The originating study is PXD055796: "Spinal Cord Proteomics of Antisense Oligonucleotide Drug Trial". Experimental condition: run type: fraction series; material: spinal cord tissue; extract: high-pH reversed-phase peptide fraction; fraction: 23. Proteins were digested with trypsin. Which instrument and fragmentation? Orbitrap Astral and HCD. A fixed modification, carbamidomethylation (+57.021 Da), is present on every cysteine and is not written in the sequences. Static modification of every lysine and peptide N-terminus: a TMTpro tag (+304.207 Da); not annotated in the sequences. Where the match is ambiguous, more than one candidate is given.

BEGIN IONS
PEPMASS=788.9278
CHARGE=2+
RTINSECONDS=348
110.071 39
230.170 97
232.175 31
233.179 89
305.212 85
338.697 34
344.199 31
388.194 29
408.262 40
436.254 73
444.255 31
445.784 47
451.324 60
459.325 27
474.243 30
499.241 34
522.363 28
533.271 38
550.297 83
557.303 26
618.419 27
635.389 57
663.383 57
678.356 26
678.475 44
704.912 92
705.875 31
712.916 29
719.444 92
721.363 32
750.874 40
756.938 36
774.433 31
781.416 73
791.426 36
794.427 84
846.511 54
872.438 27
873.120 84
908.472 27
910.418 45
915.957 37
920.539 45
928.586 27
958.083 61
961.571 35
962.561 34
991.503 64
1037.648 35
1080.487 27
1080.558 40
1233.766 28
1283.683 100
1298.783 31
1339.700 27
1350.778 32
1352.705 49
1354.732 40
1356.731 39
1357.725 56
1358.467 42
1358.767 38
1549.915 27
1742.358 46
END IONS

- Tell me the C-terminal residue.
  Lysine, symbol K.

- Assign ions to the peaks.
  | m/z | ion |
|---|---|
| 451.324 | y1+ |
| 522.363 | y2+ |
| 436.254 | b1+ |
| 550.297 | b2+ |
| 663.383 | b3+ |
| 794.427 | b4+ |
| 908.472 | b5+ |
| 719.444 | y4-CH4SO+ |
| 533.271 | b2-NH3+ |
| 991.503 | b6-CH4SO+ |
| 408.262 | a1+ |
| 635.389 | a3+ |
| 756.938 | precursor-CH4SO++ |

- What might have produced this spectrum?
  MNLMNM[Oxidation]AK
Conf.: 99%

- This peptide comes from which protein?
  Protein RUFY3 (RUFY3, Q7L099), residues 70 to 77.

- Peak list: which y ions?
  y1 and y2.

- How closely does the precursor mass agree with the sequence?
  -1.4 ppm, based on a calculated m/z of 788.9289.

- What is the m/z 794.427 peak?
  m/z 794.427 is due to b4+, that is, the first 4 residues (MNLM), charge 1+.